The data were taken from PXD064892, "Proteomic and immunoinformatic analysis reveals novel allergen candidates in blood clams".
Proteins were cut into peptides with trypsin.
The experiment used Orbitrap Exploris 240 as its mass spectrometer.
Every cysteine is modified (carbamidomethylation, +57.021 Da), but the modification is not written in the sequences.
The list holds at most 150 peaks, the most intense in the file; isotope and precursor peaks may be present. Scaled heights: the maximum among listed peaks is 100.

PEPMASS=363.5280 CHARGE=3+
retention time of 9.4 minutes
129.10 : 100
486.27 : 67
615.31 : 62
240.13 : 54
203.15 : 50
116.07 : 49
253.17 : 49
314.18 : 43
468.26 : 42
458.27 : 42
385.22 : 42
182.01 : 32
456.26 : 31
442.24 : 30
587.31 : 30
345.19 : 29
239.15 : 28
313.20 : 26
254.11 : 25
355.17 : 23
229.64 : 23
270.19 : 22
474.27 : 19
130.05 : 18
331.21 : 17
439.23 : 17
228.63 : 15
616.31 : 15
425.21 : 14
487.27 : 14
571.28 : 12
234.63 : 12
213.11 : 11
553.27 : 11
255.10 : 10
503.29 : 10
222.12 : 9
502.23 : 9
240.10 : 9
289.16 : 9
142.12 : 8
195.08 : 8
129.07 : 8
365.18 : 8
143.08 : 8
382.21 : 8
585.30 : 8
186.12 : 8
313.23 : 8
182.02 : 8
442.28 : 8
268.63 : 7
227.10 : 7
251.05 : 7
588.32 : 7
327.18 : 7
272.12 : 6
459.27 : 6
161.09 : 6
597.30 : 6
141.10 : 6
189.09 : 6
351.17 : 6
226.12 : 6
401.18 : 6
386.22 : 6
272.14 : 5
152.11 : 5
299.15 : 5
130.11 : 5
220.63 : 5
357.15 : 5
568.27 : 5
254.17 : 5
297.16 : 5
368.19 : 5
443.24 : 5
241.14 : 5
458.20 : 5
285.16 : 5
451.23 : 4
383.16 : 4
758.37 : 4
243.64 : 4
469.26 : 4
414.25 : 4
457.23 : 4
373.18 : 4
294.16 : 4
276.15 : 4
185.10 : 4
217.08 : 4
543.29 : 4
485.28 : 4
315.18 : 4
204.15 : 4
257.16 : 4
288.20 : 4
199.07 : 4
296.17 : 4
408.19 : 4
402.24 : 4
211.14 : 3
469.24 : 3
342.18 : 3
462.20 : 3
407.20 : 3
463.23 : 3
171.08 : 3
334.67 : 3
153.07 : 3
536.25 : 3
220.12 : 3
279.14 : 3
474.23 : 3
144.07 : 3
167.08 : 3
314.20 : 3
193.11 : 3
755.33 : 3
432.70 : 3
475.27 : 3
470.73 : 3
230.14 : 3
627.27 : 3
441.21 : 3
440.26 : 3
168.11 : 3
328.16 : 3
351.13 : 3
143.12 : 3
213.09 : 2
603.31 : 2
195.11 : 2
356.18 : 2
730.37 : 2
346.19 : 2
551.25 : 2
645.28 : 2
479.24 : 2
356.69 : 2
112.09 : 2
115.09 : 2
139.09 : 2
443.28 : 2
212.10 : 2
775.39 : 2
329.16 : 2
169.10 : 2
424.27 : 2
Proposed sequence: LRDTEDALR
Probability correct: 95%
PTMs: none
Formula: C44H77N15O17
Calculated monoisotopic mass: 1087.5622 Da
Precursor mass error: -0.0 ppm
Backbone bonds with an ion: 5 of 8
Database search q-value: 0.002
Specificity: one end was not made by the enzyme
Stretches of unproven order: L1-R2, D6-A7, L8-R9
Annotated peaks:
112.09 imm R-NH3
193.11 b3++
228.63 y4-H2O++
234.63 b4-H2O++
243.64 b4++
253.17 b2-NH3
254.17 b2-NH3 M+1
270.19 b2
288.20 y2
299.15 b5-H2O++
355.17 int RDT-H2O
356.18 int RDT-H2O M+1
368.19 b3-NH3
373.18 int RDT
385.22 b3
386.22 b3 M+1
456.26 y4-H2O
458.27 a4
459.27 a4 M+1
468.26 b4-H2O
469.24 b4-NH3
469.26 b4-H2O M+1
474.27 y4
475.27 y4 M+1
479.24 y8-H2O++
486.27 b4
487.27 b4 M+1
502.23 int RDTE
585.30 y5-H2O
587.31 a5
588.32 a5 M+1
597.30 b5-H2O
603.31 y5
615.31 b5
616.31 b5 M+1